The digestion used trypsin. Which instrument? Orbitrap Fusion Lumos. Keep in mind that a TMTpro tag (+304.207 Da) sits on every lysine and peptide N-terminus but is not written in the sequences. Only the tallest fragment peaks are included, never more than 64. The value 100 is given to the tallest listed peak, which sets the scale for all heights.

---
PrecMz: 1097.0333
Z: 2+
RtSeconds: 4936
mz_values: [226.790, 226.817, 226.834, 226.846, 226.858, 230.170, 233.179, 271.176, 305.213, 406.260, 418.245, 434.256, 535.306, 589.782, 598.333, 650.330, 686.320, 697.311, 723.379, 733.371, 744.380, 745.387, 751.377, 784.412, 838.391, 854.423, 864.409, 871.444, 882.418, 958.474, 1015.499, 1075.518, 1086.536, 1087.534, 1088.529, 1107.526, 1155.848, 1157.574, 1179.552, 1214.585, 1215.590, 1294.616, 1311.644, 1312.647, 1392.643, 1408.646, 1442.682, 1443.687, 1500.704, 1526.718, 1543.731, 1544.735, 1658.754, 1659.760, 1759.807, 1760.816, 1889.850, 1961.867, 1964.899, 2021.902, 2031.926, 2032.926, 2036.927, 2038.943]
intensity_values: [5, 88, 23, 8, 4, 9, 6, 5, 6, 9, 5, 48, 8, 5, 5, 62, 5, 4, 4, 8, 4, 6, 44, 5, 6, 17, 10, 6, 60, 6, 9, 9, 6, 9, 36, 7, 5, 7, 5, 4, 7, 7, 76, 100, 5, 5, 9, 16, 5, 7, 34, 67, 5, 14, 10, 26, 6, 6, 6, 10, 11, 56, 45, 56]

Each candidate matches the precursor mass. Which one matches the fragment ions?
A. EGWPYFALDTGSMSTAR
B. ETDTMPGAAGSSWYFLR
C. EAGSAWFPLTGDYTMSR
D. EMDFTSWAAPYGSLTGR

B

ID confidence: 99%
Peak assignments: {"271.176": "y2-NH3", "305.213": "cleaved tag", "406.260": "a1", "418.245": "y3-NH3", "434.256": "b1", "535.306": "b2", "598.333": "y4", "650.330": "b3", "723.379": "a4", "733.371": "b4-H2O", "751.377": "b4", "784.412": "y5", "854.423": "y6-NH3", "864.409": "b5-H2O", "871.444": "y6", "882.418": "b5", "958.474": "y7", "1015.499": "y8", "1086.536": "y9", "1107.526": "b8", "1157.574": "y10", "1214.585": "y11", "1294.616": "y12-NH3", "1311.644": "y12", "1312.647": "y12 isotope", "1442.682": "y13", "1526.718": "y14-NH3", "1543.731": "y14", "1658.754": "y15", "1759.807": "y16"}